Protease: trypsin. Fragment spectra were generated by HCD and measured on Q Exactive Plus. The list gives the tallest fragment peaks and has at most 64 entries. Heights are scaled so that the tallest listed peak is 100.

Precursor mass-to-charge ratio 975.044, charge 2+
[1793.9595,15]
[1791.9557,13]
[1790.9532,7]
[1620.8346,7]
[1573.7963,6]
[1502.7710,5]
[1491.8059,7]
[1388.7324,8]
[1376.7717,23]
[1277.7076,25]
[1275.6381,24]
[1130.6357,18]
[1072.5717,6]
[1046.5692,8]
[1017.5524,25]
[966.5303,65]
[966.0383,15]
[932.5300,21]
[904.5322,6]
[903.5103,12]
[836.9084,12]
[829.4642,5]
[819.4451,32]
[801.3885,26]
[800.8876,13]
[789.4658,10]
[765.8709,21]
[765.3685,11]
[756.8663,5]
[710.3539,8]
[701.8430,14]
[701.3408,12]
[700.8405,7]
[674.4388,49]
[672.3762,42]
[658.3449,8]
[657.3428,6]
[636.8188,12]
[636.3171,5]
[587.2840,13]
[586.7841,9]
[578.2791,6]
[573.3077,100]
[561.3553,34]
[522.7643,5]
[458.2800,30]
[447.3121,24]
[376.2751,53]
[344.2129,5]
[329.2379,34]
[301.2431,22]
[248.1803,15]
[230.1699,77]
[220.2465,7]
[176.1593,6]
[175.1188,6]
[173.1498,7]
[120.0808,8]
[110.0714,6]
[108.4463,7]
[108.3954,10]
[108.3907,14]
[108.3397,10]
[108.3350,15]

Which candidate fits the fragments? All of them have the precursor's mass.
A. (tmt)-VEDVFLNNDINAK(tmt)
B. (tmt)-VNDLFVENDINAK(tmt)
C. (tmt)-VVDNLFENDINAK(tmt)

(tmt)-VEDVFLNNDINAK(tmt) (A). Count the b and y ions that match: 23 for A, 13 for B and 13 for C.

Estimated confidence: very strong
Fragment annotation:
376.28 → y1
447.31 → y2
561.36 → y3
674.44 → y4
789.47 → y5
903.51 → y6
1017.55 → y7
1130.64 → y8
1277.71 → y9
1376.77 → y10
1491.81 → y11
1620.83 → y12
329.24 → b1
458.28 → b2
573.31 → b3
672.38 → b4
819.45 → b5
932.53 → b6
1046.57 → b7
1275.64 → b9
1388.73 → b10
1502.77 → b11
1573.80 → b12
301.24 → a1
904.53 → a6
966.04 → prec-H2O^2+
966.53 → prec-NH3^2+
120.08 → immonium F
230.17 → whole tag